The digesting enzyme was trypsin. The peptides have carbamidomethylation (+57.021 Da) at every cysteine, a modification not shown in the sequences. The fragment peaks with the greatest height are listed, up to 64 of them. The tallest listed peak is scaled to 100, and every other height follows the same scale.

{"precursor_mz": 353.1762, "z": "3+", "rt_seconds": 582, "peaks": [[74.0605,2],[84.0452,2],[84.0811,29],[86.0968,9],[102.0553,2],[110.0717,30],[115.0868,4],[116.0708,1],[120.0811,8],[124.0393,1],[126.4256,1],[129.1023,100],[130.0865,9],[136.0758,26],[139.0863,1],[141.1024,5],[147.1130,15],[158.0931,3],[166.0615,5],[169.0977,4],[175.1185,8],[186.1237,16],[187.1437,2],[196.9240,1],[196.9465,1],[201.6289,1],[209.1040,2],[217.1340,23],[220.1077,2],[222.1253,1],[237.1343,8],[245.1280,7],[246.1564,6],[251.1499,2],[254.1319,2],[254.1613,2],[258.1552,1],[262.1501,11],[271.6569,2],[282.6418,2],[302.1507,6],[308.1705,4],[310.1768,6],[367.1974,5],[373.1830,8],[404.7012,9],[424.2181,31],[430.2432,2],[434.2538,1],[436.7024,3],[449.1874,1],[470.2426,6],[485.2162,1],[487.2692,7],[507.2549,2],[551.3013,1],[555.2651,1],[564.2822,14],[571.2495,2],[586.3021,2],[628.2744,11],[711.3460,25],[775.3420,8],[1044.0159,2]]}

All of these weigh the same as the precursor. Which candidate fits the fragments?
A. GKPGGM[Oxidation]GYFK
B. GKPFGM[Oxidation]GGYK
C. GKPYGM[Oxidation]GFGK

Candidate B. Matches (b and y ions) = 5 for A, 12 for B and 6 for C.

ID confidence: 99%
Peak identities: 129.10 = y1-H2O, 424.22 = y4, 84.08 = immonium K-NH3, 136.08 = immonium Y, 711.35 = y7-CH4SO, 186.12 = b2, 147.11 = y1, 628.27 = y6, 404.70 = y8-CH4SO++, 130.09 = y1-NH3, 775.34 = y7, 120.08 = immonium F, 487.27 = b5, 302.15 = int(PFG), 470.24 = b5-NH3, 310.18 = y2, 367.20 = y3, 169.10 = b2-NH3, 436.70 = y8++, 507.25 = y5-CH4SO, 430.24 = b4, 74.06 = y1++, 571.25 = y5, 449.19 = int(PFGM[Oxidation])